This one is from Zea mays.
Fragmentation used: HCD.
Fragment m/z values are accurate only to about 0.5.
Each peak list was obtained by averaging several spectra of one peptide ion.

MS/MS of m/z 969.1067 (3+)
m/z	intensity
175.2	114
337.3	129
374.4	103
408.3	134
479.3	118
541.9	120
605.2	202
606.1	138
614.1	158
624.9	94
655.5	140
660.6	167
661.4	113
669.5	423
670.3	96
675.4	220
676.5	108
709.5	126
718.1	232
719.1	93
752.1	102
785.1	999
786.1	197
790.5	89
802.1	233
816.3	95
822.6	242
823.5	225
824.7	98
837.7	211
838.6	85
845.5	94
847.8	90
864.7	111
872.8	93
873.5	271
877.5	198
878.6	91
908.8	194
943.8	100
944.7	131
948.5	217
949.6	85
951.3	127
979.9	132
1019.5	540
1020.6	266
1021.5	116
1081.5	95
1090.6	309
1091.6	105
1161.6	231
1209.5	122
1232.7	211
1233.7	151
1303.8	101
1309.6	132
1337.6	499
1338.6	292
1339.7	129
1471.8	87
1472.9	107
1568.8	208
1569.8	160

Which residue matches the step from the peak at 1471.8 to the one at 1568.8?
The difference is 97.0, which corresponds to proline (P), residue mass 97.1.

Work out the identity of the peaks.
y18²⁺ (785.1); y11 (1019.5); b12 (1337.6); b12²⁺ (669.5); y12 (1090.6); b12 M+1 (1338.6); y11 M+1 (1020.6); b15²⁺ (802.1); b13²⁺ (718.1); y13 (1161.6); y7 (675.4); y10 (948.5); b16²⁺ (837.7); y14 (1232.7); y18 (1568.8); y9 (877.5); b18²⁺ (908.8); y18 M+1 (1569.8); y14 M+1 (1233.7); a12 (1309.6); b11 (1209.5); y1 (175.2); y7 M+1 (676.5); y12 M+1 (1091.6); y15 (1303.8); b10 (1081.5); b8 or b26³⁺ (816.3); y9 M+1 (878.6); y8 (790.5); y17 (1471.8); y10 M+1 (949.6)

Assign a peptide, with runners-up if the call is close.
AEDGGDRDHQQQPPAAAAAAASDSAGVEGR, 99%

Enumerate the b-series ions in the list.
b10, b11, b12, b13, b15, b16 and b18.